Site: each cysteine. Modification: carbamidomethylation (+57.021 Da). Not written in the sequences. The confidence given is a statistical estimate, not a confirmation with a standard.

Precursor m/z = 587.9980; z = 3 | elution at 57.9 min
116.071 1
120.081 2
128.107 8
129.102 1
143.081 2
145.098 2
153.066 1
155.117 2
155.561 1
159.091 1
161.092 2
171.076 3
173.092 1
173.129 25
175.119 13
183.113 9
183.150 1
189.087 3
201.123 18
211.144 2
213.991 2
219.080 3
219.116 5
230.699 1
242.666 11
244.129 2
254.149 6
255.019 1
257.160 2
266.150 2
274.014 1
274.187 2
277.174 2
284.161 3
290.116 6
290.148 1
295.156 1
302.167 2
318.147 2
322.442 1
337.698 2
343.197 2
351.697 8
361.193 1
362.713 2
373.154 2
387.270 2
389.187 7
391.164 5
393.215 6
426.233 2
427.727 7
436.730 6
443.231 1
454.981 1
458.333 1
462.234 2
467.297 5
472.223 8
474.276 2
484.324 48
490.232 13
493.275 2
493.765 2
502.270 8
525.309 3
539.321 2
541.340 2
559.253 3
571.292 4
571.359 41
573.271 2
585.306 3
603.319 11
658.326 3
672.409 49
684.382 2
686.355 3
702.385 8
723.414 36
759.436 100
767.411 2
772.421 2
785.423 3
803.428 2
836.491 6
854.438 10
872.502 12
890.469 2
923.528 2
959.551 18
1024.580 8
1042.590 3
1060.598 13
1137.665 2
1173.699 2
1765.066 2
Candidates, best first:
* VTAAM(+15.99)VLTSLSTSPLVR | near certain, 99%
Modified residues: oxidation on M5
Explained intensity: 69%
Precursor neutral mass: 1760.972 Da
Order taken from the database: V1-T2, V6-L7
Marked peaks: internal AA 143.081, internal TA-CO 145.098, internal TS-CO 161.092, internal TS-H2O 171.076, internal TA 173.092, a2 173.129, y1 175.119, b2-H2O 183.113, internal PL-CO 183.150, internal TS 189.087, b2 201.123, internal PL 211.144, internal AM(+15.99) 219.080, y4 2+ 242.666, internal TAA 244.129, b3-H2O 254.149, y2-NH3 257.160, y2 274.187, y5-H2O 2+ 277.174, internal AAM(+15.99) 290.116, internal AM(+15.99)V 318.147, b4 343.197, y3 387.270, internal AAM(+15.99)V 389.187, internal TAAM(+15.99) 391.164, b5-CH4SO 426.233, a5 462.234, y4-NH3 467.297, b5-H2O 472.223, y4 484.324, b5 490.232, b6-H2O 571.292, y5 571.359, y6 672.409, b7 702.385, y7 759.436, y15-H2O 2+ 772.421, b8-H2O 785.423, b8 803.428, b9 890.469, y9 959.551, y10-H2O 1042.590, y10 1060.598

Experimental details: The sample originates from Homo sapiens. The digesting enzyme was trypsin. Fragmentation method: HCD.